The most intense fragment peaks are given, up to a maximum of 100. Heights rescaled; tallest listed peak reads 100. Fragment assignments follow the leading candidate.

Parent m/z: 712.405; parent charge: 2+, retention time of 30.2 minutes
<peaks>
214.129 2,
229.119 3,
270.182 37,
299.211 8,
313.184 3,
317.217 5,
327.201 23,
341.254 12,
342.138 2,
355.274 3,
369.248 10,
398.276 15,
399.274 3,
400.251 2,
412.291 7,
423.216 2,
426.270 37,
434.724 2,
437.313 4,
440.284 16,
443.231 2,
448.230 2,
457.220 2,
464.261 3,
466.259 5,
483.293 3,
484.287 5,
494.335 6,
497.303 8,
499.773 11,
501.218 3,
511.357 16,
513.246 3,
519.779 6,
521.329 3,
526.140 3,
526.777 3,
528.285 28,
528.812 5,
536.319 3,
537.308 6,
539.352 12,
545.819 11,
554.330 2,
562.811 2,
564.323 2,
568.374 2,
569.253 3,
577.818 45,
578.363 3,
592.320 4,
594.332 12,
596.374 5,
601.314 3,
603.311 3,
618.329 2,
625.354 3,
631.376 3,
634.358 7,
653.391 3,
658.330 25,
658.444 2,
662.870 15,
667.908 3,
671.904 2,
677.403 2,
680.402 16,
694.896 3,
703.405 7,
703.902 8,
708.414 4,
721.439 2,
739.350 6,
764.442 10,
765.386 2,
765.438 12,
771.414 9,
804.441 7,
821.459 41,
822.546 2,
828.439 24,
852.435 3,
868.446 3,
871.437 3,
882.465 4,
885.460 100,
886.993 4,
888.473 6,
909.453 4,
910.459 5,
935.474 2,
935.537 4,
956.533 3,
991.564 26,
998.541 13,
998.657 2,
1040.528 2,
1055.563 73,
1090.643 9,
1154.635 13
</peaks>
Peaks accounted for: 885.460 = y9+, 1055.563 = y11+, 577.818 = y12++, 821.459 = y9-CH4SO+, 270.182 = b3+, 426.270 = b5+, 528.285 = y11++, 991.564 = y11-CH4SO+, 658.330 = y6+, 828.439 = y8+, 327.201 = internal GIVG, 680.402 = precursor-CH4SO++, 511.357 = a6+, 398.276 = a5+, 662.870 = y14++, 998.541 = y10+, 1154.635 = y12+, 539.352 = b6+, 341.254 = a4+, 594.332 = y6-CH4SO+, 499.773 = y10++, 545.819 = y12-CH4SO++, 764.442 = y8-CH4SO+, 369.248 = b4+, 771.414 = y7+, 703.902 = precursor-NH3++, 634.358 = y13++, 703.405 = precursor-H2O++, 519.779 = y11-NH3++, 317.217 = y3+, 596.374 = b7+, 653.391 = b8+, 601.314 = y5+, 578.363 = b7-H2O+, 434.724 = y9-NH3++, 443.231 = y9++, 400.251 = y4-CH4SO+
Candidates, best first:
1. VGIVGIGGLGHM(ox)GIK (prob. 99%)
Elemental formula: C63H110N18O17S
Calculated mass: 1422.8017 Da
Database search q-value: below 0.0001
Observed mass: 1422.795 Da
Residues the ladder does not order: H11-M12, G13-K15

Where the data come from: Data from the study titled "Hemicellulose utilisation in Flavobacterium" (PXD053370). The sample material stems from Flavobacterium sp. F52. The peptides come from proteins digested with trypsin. These spectra were measured on Orbitrap Fusion.